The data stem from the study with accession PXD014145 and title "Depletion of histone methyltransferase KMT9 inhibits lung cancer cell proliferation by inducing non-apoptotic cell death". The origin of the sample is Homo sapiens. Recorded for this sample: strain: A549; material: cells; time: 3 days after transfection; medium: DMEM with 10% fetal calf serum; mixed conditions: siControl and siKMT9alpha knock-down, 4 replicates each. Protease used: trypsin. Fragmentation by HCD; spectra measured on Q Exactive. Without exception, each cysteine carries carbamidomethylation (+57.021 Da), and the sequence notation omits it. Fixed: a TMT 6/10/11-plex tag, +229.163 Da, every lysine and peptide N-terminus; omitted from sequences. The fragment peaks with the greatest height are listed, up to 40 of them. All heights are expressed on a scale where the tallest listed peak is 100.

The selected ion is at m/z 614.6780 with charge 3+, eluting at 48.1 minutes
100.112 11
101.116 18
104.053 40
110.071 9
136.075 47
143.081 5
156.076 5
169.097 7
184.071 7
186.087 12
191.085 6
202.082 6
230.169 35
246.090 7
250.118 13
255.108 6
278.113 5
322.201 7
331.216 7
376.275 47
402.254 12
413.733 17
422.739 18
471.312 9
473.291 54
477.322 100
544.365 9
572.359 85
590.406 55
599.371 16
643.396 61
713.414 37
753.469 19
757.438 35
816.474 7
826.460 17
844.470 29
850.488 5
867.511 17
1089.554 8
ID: TAAVANSMNYLTK
Confidence: confident
Mods: only the fixed ones; Calculated monoisotopic mass: 1841.0123 Da; From protein: UDP-glucose:glycoprotein glucosyltransferase 1 (UGGT1, Q9NYU2); Residues: 732-744; Organism: Homo sapiens; Observed mass: 1841.012 Da; Order not fixed by the main ion series: none
Fragment annotation:
100.112 11 none
101.116 18 none
104.053 40 M immonium
110.071 9 none
136.075 47 Y immonium
143.081 5 AA internal
156.076 5 none
169.097 7 none
184.071 7 NS-H2O internal
186.087 12 AN internal
191.085 6 none
202.082 6 NS internal
230.169 35 whole tag
246.090 7 MN internal
250.118 13 NY-CO internal
255.108 6 none
278.113 5 NY internal
322.201 7 none
331.216 7 b1
376.275 47 y1
402.254 12 b2
413.733 17 none
422.739 18 none
471.312 9 none
473.291 54 b3
477.322 100 y2
544.365 9 a4
572.359 85 b4
590.406 55 y3
599.371 16 none
643.396 61 b5
713.414 37 none
753.469 19 y4
757.438 35 b6
816.474 7 a7
826.460 17 b7-H2O
844.470 29 b7
850.488 5 y5-NH3
867.511 17 y5
1089.554 8 b9